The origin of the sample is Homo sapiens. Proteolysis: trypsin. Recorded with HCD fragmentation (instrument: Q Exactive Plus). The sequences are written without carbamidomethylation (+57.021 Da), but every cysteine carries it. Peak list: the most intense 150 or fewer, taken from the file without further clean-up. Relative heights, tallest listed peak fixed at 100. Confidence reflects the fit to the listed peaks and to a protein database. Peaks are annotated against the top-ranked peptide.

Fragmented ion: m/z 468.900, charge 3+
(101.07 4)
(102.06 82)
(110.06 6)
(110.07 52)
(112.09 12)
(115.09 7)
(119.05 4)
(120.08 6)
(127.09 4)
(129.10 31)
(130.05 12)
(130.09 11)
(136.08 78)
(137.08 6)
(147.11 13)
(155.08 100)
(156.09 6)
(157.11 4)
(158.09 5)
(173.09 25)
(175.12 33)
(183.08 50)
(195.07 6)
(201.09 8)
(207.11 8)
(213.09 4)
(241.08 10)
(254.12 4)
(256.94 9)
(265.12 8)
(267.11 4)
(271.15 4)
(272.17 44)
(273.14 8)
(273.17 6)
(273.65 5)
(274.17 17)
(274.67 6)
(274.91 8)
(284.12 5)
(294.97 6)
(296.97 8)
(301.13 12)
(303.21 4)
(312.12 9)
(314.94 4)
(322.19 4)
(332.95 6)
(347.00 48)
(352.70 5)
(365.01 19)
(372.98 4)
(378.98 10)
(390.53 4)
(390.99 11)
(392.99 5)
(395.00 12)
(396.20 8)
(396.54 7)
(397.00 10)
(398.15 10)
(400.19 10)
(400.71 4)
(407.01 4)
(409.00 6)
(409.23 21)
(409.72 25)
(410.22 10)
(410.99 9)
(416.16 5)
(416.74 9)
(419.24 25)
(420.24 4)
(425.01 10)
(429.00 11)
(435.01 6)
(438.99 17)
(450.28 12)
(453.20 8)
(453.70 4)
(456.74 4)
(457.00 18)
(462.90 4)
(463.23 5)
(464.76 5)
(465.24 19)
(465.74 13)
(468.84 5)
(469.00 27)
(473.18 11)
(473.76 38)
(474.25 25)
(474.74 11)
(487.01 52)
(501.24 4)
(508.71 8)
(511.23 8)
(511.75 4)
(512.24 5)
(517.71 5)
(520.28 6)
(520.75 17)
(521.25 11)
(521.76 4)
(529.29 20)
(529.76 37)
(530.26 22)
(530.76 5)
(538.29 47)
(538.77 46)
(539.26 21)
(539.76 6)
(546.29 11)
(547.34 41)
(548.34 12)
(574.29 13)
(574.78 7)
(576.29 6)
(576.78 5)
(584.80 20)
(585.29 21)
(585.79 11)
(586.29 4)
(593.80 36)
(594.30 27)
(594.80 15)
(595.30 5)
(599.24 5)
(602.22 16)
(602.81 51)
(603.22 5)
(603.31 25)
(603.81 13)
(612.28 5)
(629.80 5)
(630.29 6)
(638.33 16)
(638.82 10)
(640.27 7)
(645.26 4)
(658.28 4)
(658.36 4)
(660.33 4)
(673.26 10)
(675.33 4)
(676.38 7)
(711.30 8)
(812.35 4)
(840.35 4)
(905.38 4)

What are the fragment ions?
  147.11 y1
  303.21 y2
  450.28 y3
  547.34 y4
  274.17 y4++
  676.38 y5
  416.74 y6++
  473.76 y7++
  538.29 y8++
  602.81 y9++
  638.33 y10++
  201.09 b2
  129.10 y1-H2O
  130.09 y1-NH3
  658.36 y5-H2O
  464.76 y7-H2O++
  593.80 y9-H2O++
  183.08 b2-H2O
  312.12 b3-H2O
  711.30 b6-H2O
  840.35 b7-H2O
  102.06 a1
  173.09 a2
  462.90 parent-H2O+++
  400.19 int. ENR
  112.09 Imm-R-NH3
  120.08 Imm-F
  274.67 y4++ 13C
  463.23 parent-H2O+++ 13C
  548.34 y4 13C
  594.30 y9-H2O++ 13C
  594.80 y9-H2O++ 13C2
  595.30 y9-H2O++ 13C3
  603.31 y9++ 13C
  603.81 y9++ 13C2
  638.82 y10++ 13C

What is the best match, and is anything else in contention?
1. EAEENREPFRK [very high, 99%]